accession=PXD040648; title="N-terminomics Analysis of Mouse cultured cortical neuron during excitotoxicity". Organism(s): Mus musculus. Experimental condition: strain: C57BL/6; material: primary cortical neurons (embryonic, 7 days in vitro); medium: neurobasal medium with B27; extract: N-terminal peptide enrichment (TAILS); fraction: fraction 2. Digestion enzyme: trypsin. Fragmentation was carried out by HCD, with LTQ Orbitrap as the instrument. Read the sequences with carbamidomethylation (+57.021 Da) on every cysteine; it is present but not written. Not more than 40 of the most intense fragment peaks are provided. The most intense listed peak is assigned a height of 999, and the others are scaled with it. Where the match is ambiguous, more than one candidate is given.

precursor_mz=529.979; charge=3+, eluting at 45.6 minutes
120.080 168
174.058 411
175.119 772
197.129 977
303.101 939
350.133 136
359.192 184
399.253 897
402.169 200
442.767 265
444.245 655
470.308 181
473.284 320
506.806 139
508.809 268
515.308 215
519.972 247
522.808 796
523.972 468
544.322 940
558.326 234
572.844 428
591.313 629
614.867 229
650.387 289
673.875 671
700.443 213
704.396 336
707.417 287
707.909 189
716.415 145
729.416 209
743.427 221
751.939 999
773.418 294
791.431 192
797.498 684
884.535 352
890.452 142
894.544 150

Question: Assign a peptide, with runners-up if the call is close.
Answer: [+28.0313]-GK[+28.0313]SDFLSPK[+28.0313]AIANR [90%]

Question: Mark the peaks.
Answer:
mz,ion
120.080,immonium F
175.119,y1
350.133,int SDF
359.192,int K[+28.0313]SD
399.253,y7(2+)
442.767,y8(2+)
444.245,b4
473.284,y4
522.808,b9(2+)
523.972,p-H2O(3+)
544.322,y5
558.326,b10(2+)
572.844,y10(2+)
591.313,b5
614.867,b11(2+)
650.387,b12(2+)
673.875,y12(2+)
700.443,y6
704.396,b6
707.417,b13(2+)
743.427,y13-NH3(2+)
751.939,y13(2+)
773.418,b7-H2O
791.431,b7
797.498,y7
884.535,y8

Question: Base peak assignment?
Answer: It is y13(2+) at m/z 751.939: the last 13 residues (KSDFLSPKAIANR), charge 2+.

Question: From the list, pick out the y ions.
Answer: y1, y4, y5, y6, y7, y8, y10, y12 and y13.

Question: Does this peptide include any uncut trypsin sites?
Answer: No site was missed.